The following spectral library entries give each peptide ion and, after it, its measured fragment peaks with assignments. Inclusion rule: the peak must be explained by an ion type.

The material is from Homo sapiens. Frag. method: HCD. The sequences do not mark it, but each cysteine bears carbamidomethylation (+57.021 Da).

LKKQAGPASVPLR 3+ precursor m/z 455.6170
127.087 | 44 (int. GP-CO)
141.102 | 59 (int. PA-CO)
155.082 | 80 (int. GP)
169.097 | 56 (int. PA)
169.134 | 182 (int. VP-CO)
175.119 | 294 (y1)
193.132 | 165 (y3^2+)
197.128 | 118 (int. VP)
226.120 | 74 (int. AGP)
242.187 | 79 (b2)
313.702 | 36 (b6^2+)
361.219 | 36 (y7-H2O^2+)
367.244 | 45 (y3-H2O)
368.229 | 123 (y3-NH3)
370.226 | 145 (y7^2+)
385.256 | 999 (y3)
397.747 | 44 (b8^2+)
441.263 | 52 (b9^2+)
449.947 | 46 (p-NH3^3+)
484.325 | 132 (y4)
562.334 | 290 (y11^2+)
571.357 | 658 (y5)
626.384 | 365 (y12^2+)
642.394 | 349 (y6)
739.446 | 164 (y7)
796.467 | 91 (y8)
863.506 | 53 (b9-H2O)
867.504 | 159 (y9)
881.517 | 60 (b9)
995.565 | 109 (y10)
Match probability: 99%

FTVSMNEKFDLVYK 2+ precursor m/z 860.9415
120.082 | 398 (imm F)
129.104 | 288 (y1-H2O)
130.088 | 229 (y1-NH3)
136.076 | 207 (imm Y)
147.114 | 529 (y1)
201.125 | 142 (int. TV)
221.130 | 513 (a2)
231.114 | 580 (b2-H2O)
249.125 | 215 (b2)
310.178 | 999 (y2)
330.185 | 231 (b3-H2O)
409.244 | 180 (y3)
522.335 | 203 (y4)
637.357 | 198 (y5)
687.347 | 172 (y11^2+)
687.844 | 246 (y11^2+ M+1)
736.882 | 582 (y12^2+)
784.431 | 186 (y6)
912.524 | 183 (y7)
1155.617 | 570 (y9)
1373.689 | 677 (y11)
1411.689 | 200 (b12)
Match probability: 99%

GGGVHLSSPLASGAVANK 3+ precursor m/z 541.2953
110.072 | 77 (imm H)
129.103 | 239 (y1-H2O)
130.087 | 24 (y1-NH3)
131.082 | 41 (y2^2+)
143.118 | 27 (int. AV-CO)
145.061 | 94 (int. SG)
147.113 | 131 (y1)
159.077 | 77 (int. AS)
171.113 | 26 (int. AV)
183.114 | 91 (int. LS-H2O)
183.150 | 98 (int. PL-CO)
198.088 | 26 (int. ASG-H2O)
201.124 | 170 (int. LS)
211.145 | 114 (int. PL)
216.098 | 141 (int. ASG)
228.135 | 28 (int. GAV)
244.131 | 29 (y2-NH3)
261.156 | 248 (y2)
282.181 | 26 (int. PLA)
287.136 | 26 (int. ASGA)
299.173 | 26 (int. GAVA)
315.167 | 124 (y3-NH3)
323.681 | 31 (y7^2+)
332.194 | 308 (y3)
350.192 | 63 (y8-H2O^2+)
387.699 | 102 (b9-H2O^2+)
396.704 | 128 (b9^2+)
408.203 | 24 (b5)
431.264 | 332 (y4)
479.763 | 31 (b11-H2O^2+)
488.773 | 28 (b11^2+)
502.299 | 254 (y5)
521.290 | 82 (b6)
532.283 | 26 (b12^2+)
559.322 | 768 (y6)
590.318 | 30 (b7-H2O)
608.320 | 82 (b7)
628.347 | 71 (y7-H2O)
646.354 | 999 (y7)
677.339 | 251 (b8-H2O)
695.351 | 345 (b8)
699.379 | 286 (y8-H2O)
717.391 | 661 (y8)
812.469 | 28 (y9-H2O)
830.477 | 73 (y9)
905.491 | 307 (b10)
976.534 | 90 (b11)
Match probability: 99%